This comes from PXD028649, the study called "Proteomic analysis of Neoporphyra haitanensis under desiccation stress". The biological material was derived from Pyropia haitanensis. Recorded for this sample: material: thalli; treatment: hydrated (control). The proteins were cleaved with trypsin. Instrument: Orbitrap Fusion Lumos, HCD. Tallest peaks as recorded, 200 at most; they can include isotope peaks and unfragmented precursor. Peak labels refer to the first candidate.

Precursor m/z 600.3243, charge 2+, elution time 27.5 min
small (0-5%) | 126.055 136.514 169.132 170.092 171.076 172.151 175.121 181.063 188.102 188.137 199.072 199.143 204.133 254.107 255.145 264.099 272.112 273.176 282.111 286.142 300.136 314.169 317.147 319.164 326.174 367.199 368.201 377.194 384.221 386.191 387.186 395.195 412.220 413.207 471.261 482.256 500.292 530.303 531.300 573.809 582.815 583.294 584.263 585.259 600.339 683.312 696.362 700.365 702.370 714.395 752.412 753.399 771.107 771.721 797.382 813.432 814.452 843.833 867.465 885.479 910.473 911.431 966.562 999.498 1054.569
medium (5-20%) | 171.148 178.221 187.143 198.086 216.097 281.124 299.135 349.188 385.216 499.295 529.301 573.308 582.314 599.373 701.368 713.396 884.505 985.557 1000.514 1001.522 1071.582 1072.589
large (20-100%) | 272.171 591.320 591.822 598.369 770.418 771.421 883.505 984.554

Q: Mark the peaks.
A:
175.121	y1
272.171	y2
499.295	y4
598.369	y5
713.396	y6
770.418	y7
883.505	y8
984.554	y9
1071.582	y10
216.097	b2
317.147	b3
255.145	y2-NH3
696.362	y6-NH3
752.412	y7-H2O
753.399	y7-NH3
377.194	y7-NH3 2+
1054.569	y10-NH3
198.086	b2-H2O
199.072	b2-NH3
299.135	b3-H2O
412.220	b4-H2O
413.207	b4-NH3
584.263	b6-H2O
585.259	b6-NH3
797.382	b8-H2O
910.473	b9-H2O
188.102	a2
591.320	prec-H2O 2+
286.142	internal IGD
387.186	internal TIGD
273.176	y2 isotope
300.136	b3-H2O isotope
591.822	prec-H2O 2+ isotope
599.373	y5 isotope
714.395	y6 isotope
771.421	y7 isotope
884.505	y8 isotope
985.557	y9 isotope
1072.589	y10 isotope

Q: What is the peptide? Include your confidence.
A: QSTIGDVNIPR
Reliability: 0.99
Alternative assignments: n/a

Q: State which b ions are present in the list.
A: b2 and b3.

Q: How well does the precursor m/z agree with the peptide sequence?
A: The calculated m/z comes out at 600.3226, for an error of +2.9 ppm.

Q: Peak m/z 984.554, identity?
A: That peak, m/z 984.554, is y9: the last 9 residues (TIGDVNIPR), charge 1+.

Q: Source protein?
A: Uncharacterized protein (I4F81_002756, A0ACC3BQN2, Pyropia yezoensis), residues 84 to 94.